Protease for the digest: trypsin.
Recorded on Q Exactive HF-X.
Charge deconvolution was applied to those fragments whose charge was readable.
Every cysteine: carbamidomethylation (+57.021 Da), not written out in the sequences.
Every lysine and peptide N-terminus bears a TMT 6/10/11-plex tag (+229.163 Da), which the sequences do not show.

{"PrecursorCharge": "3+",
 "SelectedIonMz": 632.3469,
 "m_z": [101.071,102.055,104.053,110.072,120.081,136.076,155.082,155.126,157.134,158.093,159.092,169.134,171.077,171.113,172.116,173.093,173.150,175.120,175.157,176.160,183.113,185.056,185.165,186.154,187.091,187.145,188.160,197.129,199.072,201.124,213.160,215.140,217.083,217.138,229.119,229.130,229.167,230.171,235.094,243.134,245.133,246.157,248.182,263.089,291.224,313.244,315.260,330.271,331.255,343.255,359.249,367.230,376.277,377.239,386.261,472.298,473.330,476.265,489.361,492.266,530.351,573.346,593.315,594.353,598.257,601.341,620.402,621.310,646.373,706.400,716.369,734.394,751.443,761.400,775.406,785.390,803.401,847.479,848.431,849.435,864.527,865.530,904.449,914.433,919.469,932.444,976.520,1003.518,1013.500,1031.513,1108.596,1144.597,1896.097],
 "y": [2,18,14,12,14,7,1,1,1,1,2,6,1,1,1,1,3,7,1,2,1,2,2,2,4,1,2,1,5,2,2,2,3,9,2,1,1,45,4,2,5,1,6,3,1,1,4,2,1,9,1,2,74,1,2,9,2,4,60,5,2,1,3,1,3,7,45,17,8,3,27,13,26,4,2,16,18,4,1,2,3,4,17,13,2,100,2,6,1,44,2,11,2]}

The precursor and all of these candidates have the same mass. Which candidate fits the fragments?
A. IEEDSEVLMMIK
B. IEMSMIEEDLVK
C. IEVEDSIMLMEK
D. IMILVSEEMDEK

IEEDSEVLMMIK, candidate A. The b and y ions that match come to 13 for A, 3 for B, 3 for C and 2 for D.

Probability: 99%
Fragment matches: 102.055 [Imm-E], 104.053 [Imm-M], 185.165 [VL-CO internal], 199.072 [SE-H2O internal], 201.124 [EV-CO internal], 213.160 [VL internal], 217.083 [SE internal], 217.138 [LM-CO internal], 229.119 [EV internal], 230.171 [intact tag], 235.094 [MM-CO internal], 245.133 [LM internal], 263.089 [MM internal], 315.260 [a1], 343.255 [b1], 359.249 [y1-NH3], 376.277 [y1], 472.298 [b2], 489.361 [y2], 573.346 [a3], 601.341 [b3], 620.402 [y3], 716.369 [b4], 751.443 [y4], 775.406 [a5], 785.390 [b5-H2O], 803.401 [b5], 864.527 [y5], 904.449 [a6], 914.433 [b6-H2O], 932.444 [b6], 1003.518 [a7], 1013.500 [b7-H2O], 1031.513 [b7], 1144.597 [b8]